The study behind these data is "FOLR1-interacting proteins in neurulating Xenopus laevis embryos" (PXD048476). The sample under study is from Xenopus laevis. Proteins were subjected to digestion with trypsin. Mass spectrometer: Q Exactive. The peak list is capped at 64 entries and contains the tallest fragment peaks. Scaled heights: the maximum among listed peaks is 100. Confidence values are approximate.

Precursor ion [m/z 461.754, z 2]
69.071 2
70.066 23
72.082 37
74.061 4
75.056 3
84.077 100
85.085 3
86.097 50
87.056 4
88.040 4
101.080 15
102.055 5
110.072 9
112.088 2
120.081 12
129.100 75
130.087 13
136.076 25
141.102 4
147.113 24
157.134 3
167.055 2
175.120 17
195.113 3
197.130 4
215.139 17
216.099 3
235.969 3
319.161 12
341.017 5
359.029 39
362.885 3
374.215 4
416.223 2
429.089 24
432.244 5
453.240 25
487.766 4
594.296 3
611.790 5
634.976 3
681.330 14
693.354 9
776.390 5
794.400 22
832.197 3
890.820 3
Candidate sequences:
* KTNFLGDK, 0.98
Chemical formula: C41H67N11O13
Bonds covered: 5 of 7
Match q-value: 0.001
Protein match: Vitellogenin-A1 (LOC108714181, A0A1L8GLM1)
Residues: 1337-1344
Peak identities: Imm-T (74.061), Imm-L/I (86.097), Imm-N (87.056), Imm-D (88.040), Imm-F (120.081), y1-H2O+ (129.100), y1-NH3+ (130.087), y1+ (147.113), y3+ (319.161), y4+ (432.244), precursor-NH3++ (453.240), y6+ (693.354), b7+ (776.390), y7+ (794.400)